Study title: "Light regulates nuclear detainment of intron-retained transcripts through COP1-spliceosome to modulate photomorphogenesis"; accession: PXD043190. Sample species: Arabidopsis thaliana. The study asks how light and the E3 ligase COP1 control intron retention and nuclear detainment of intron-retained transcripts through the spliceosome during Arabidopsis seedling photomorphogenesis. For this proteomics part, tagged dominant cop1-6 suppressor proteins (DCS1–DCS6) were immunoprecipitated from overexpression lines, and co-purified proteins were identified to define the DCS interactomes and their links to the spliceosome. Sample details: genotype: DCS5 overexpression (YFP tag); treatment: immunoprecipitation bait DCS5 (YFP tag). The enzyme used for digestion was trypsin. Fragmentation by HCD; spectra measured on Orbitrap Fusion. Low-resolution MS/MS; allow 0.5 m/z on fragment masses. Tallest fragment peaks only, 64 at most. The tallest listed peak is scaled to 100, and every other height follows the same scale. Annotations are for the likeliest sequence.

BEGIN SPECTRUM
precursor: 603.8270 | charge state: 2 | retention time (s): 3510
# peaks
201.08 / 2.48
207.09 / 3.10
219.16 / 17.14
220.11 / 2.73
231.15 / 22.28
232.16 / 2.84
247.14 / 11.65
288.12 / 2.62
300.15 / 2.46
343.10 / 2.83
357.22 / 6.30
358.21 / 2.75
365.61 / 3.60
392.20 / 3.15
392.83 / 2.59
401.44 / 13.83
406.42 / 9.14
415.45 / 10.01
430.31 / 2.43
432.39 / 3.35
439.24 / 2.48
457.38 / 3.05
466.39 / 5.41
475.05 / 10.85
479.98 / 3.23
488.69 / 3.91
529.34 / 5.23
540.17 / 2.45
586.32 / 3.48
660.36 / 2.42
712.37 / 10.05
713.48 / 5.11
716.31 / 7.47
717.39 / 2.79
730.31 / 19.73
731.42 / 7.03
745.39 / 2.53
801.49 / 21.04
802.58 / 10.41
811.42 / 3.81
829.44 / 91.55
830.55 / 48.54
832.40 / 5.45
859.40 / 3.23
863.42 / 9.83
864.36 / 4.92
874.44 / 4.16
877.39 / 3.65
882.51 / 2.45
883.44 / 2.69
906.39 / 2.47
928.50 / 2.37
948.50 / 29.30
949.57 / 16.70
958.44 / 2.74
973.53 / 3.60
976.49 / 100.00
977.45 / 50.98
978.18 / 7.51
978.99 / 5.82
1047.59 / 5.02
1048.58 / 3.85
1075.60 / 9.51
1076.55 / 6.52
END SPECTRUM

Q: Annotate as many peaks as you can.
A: 231.15 y2+ +VL | 201.08 b2+ +IS | 357.22 b3+ +R | 529.34 b5+ +GD | 586.32 b6+ +G | 730.31 b8+ +GS | 829.44 b9+ +V | 415.45 b9++ | 976.49 b10+ +F | 1075.60 b11+ +V | 660.36 y7-H2O+ | 832.40 y9-H2O+ | 712.37 b8-H2O+ | 811.42 b9-H2O+ | 958.44 b10-H2O+ | 801.49 a9+ | 948.50 a10+ | 1047.59 a11+ | 713.48 b8-H2O+ M+1 | 731.42 b8+ M+1 | 830.55 b9+ M+1 | 977.45 b10+ M+1

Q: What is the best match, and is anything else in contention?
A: ISRGDGGSVFVL
Certainty: secure
Alternatives: none found

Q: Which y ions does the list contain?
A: y2.

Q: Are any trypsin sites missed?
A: 1 left uncut: after R3.